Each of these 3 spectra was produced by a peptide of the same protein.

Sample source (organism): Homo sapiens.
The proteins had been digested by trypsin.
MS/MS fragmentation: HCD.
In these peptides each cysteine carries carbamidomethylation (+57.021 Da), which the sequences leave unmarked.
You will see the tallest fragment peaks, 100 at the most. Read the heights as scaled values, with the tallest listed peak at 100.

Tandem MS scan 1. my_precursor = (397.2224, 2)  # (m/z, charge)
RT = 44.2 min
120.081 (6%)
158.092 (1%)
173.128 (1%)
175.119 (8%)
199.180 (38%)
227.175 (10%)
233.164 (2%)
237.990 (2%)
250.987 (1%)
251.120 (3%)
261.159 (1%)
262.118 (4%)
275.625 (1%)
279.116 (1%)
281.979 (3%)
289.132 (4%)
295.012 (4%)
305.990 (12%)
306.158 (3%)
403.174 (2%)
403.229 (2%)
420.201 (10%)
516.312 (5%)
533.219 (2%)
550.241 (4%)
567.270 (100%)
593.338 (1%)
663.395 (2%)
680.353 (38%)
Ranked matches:
- ILFNMR 99%
What each peak is: F immonium (120.081); y1-NH3 (158.092); y1 (175.119); a2 (199.180); b2 (227.175); int. LF-CO (233.164); int. LF (261.159); int. FN (262.118); y4-NH3^2+ (275.625); y2-NH3 (289.132); y2 (306.158); y3-NH3 (403.174); y3 (420.201); y4-NH3 (550.241); y4 (567.270); y5 (680.353)

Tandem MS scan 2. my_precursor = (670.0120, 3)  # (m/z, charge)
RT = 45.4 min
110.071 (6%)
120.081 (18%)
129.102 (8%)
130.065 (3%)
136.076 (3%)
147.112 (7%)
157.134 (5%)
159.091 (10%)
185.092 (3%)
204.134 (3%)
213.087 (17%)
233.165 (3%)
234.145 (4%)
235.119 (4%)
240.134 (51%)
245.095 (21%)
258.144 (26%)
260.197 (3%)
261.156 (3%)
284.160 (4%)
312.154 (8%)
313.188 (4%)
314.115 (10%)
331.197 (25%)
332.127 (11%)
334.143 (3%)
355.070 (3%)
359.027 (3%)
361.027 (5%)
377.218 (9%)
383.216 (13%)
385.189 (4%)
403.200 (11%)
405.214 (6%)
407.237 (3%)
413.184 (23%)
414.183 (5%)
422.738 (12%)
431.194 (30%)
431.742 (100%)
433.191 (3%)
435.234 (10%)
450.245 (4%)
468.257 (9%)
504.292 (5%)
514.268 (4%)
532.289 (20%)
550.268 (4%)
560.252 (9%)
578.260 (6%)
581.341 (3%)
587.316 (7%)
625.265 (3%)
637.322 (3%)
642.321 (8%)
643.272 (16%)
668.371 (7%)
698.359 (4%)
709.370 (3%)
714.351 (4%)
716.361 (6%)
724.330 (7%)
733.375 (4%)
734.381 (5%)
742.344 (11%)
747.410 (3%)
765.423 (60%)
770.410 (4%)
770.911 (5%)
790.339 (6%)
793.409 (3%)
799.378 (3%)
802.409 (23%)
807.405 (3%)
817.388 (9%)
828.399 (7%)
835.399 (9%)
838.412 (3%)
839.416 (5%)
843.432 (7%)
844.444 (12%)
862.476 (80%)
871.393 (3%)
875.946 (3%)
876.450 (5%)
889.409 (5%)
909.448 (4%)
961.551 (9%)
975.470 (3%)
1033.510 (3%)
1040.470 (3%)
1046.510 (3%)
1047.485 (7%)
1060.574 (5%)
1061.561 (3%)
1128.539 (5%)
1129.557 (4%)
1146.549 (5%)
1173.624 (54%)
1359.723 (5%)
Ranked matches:
- GSIFPM(ox)SVPDVPPSIHPSK 99%
What each peak is: H immonium (110.071); F immonium (120.081); y1-H2O (129.102); y1 (147.112); int. PS (185.092); int. PD (213.087); y2 (234.145); int. HP (235.119); b3-H2O (240.134); int. PM(ox) (245.095); b3 (258.144); int. SVP (284.160); int. VPD (312.154); y3-H2O (313.188); int. PM(ox)S-H2O (314.115); y3 (331.197); int. PM(ox)S (332.127); int. M(ox)SV (334.143); a4 (377.218); y7^2+ (383.216); b4 (405.214); y8-H2O^2+ (422.738); int. PM(ox)SV (431.194); y8^2+ (431.742); int. PSIH (435.234); y4-H2O (450.245); y4 (468.257); int. PPSIH (532.289); y5 (581.341); y11^2+ (587.316); int. PM(ox)SVPD (643.272); y6 (668.371); y7-H2O (747.410); y7 (765.423); y15-CH4SO^2+ (770.410); y15-CH4SO^2+ 13C (770.911); y15-H2O^2+ (793.409); y15^2+ (802.409); a8 (807.405); b8-H2O (817.388); b8 (835.399); b16^2+ (839.416); y8 (862.476); y16^2+ (875.946); y16^2+ 13C (876.450); y9 (961.551); b10 (1047.485); b11-H2O (1128.539); b11 (1146.549); y11 (1173.624); y13 (1359.723)

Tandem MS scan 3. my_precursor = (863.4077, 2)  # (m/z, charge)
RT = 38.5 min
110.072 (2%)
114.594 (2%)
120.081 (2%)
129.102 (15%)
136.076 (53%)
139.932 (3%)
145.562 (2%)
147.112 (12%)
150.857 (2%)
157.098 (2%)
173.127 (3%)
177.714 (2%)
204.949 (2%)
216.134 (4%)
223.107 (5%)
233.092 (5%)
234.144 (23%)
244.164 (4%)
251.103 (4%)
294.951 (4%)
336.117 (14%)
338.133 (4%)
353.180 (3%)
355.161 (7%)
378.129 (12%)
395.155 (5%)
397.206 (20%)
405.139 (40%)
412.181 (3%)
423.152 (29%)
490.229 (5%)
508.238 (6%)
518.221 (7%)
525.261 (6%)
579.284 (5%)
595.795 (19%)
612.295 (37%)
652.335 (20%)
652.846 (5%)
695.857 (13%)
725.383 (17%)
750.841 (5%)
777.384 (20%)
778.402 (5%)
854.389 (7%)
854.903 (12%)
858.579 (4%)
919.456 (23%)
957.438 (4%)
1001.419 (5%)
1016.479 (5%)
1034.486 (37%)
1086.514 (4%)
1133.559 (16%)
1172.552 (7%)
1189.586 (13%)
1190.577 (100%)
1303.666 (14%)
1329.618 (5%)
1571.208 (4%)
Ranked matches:
- GDYSIGVN(deam)GHLSGAYSK 99%
What each peak is: H immonium (110.072); y1-H2O (129.102); Y immonium (136.076); y1 (147.112); int. GV (157.098); y2-H2O (216.134); int. YS-CO (223.107); int. YS-H2O (233.092); y2 (234.144); int. YS (251.103); b3 (336.117); a4 (395.155); y3 (397.206); b4-H2O (405.139); b4 (423.152); y5-NH3 (508.238); b5-H2O (518.221); y5 (525.261); y12^2+ (595.795); y6 (612.295); y13^2+ (652.335); y14^2+ (695.857); y7 (725.383); y15^2+ (777.384); precursor-H2O^2+ (854.389); precursor-NH3^2+ (854.903); y9 (919.456); b10 (1001.419); y10-H2O (1016.479); y10 (1034.486); y11 (1133.559); y12-H2O (1172.552); y12 (1190.577); y13 (1303.666); b14 (1329.618)

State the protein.
Inositol 1,4,5-trisphosphate-gated calcium channel ITPR2 (ITPR2, Q14571).